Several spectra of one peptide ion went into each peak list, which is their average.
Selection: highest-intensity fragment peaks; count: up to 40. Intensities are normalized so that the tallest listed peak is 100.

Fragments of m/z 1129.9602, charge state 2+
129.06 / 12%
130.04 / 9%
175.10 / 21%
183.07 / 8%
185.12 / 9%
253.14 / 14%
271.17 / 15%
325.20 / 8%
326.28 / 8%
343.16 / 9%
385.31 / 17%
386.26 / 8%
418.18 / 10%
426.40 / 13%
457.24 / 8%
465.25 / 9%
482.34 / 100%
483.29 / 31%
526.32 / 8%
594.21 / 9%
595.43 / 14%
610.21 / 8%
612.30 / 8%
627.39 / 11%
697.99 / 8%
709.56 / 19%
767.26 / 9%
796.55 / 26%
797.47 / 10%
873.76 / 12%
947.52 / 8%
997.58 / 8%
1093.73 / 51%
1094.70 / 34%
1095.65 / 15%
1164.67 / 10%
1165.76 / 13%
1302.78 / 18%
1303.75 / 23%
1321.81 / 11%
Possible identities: {"NSSFGS[Phospho]TS[Phospho]S[Phospho]APSLSNLPPIR": "10%", "NSS[Phospho]FGS[Phospho]TS[Phospho]SAPSLSNLPPIR": "5%", "NSS[Phospho]FGS[Phospho]TSS[Phospho]APSLSNLPPIR": "5%", "NS[Phospho]SFGS[Phospho]TS[Phospho]SAPSLSNLPPIR": "5%", "none of these": "75%"}
Assigned peaks (first sequence): 175.10 -> y1, 185.12 -> b2-NH3, 271.17 -> b3-H2O, 385.31 -> y3, 418.18 -> b4-H2O, 465.25 -> a5 or y4-NH3, 482.34 -> y4, 483.29 -> y4 M+1, 595.43 -> y5, 709.56 -> y6, 796.55 -> y7, 797.47 -> y7 M+1, 997.58 -> b9-H3PO4, 1093.73 -> y10, 1094.70 -> y10 M+1, 1164.67 -> y11

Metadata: organism=Zea mays. These are HCD spectra. Fragments were measured at unit resolution, so match them within 0.5 m/z.